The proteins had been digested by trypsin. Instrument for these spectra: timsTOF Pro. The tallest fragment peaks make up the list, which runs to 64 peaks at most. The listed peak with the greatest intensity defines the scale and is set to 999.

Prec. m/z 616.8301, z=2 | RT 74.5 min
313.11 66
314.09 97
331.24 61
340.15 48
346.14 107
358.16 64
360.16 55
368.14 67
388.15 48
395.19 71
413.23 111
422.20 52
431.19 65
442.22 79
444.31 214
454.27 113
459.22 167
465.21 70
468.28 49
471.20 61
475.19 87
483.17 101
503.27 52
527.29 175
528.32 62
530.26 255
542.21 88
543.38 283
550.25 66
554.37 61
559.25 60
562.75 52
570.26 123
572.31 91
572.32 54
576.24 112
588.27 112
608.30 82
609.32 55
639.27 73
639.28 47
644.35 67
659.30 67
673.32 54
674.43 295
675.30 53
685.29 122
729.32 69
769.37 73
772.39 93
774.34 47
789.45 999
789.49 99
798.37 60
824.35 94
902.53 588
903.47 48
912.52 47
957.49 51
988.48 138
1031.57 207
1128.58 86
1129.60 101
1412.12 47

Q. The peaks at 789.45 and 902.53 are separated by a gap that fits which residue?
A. The difference is 113.08, which corresponds to leucine or isoleucine (L/I), residue mass 113.08.

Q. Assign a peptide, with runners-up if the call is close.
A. NSELDMVLALK - firm, 99%

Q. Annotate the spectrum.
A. 331.24 y(3) +ALK, 444.31 y(4) +L, 543.38 y(5) +V, 674.43 y(6) +M, 789.45 y(7) +D, 902.53 y(8) +L, 1031.57 y(9) +E, 313.11 b(3)-H2O, 314.09 b(3)-NH3, 542.21 b(5)-NH3, 346.14 int. DMV, 360.16 int. LDM, 459.22 int. LDMV

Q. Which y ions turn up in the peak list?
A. y3, y4, y5, y6, y7, y8 and y9.